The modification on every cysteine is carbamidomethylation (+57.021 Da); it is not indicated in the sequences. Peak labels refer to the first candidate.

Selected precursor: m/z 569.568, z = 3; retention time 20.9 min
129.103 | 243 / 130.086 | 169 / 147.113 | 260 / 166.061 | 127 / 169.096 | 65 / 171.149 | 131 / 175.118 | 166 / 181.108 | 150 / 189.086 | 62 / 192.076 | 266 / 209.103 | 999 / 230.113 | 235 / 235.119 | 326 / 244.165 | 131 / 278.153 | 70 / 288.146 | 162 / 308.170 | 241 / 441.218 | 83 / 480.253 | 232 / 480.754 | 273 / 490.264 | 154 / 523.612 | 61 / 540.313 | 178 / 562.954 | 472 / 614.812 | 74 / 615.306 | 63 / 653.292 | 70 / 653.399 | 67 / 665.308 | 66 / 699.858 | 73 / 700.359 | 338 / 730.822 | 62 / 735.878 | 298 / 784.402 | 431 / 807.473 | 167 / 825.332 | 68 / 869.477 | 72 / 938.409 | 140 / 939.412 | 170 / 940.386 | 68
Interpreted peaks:
m/z 147.113: y1 +K
m/z 278.153: y2 +M
m/z 441.218: y3 +Y
m/z 665.308: y5 +SH
m/z 825.332: y6 +C
m/z 209.103: b2 +AH
m/z 308.170: b3 +V
m/z 653.292: b6 +SEE
m/z 129.103: y1-H2O
m/z 130.086: y1-NH3
m/z 181.108: a2
Possible peptides:
1. AHVSEENDCSHYMK (secure, 99%)
Formula: C69H103N21O26S2
Source protein: Methionine aminopeptidase 2 (TGGT1_305460, S7UI71)
Position in protein: 374-387
Order taken from the database: A1-H2, S4-E6, N7-D8, S10-H11

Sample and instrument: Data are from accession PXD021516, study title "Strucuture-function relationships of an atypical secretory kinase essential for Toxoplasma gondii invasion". Sample source (organism): Toxoplasma gondii GT1. The digest was prepared with trypsin. Which instrument? Q Exactive Plus.